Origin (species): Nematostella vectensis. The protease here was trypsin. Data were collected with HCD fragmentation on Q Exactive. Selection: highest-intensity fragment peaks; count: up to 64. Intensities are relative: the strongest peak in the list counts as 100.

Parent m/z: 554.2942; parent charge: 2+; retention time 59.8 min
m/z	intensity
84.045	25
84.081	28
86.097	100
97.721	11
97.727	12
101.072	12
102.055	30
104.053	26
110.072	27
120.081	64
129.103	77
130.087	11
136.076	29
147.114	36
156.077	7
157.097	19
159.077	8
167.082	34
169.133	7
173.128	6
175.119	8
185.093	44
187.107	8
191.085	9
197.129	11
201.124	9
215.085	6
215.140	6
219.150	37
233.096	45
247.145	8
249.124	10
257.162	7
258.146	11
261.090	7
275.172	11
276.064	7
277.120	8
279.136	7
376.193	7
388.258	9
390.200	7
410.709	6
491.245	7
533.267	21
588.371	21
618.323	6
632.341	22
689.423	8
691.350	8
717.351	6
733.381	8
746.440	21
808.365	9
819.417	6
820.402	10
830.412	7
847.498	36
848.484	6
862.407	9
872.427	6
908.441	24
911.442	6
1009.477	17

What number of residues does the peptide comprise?
The peptide is 10 residues long.

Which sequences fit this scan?
EMTGTSLLQK
Confidence in the match: 0.99
Not ruled out: nothing close

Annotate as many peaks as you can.
147.114 [y1 +K]; 275.172 [y2 +Q]; 388.258 [y3 +L]; 588.371 [y5 +SL]; 689.423 [y6 +T]; 746.440 [y7 +G]; 847.498 [y8 +T]; 261.090 [b2 +EM]; 129.103 [y1-H2O]; 130.087 [y1-NH3]; 257.162 [y2-H2O]; 258.146 [y2-NH3]; 102.055 [a1]; 233.096 [a2]; 84.045 [imm. E-H2O]; 84.081 [imm. K-NH3]; 86.097 [imm. L/I]; 101.072 [imm. Q]; 104.053 [imm. M]

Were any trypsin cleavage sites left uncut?
None present.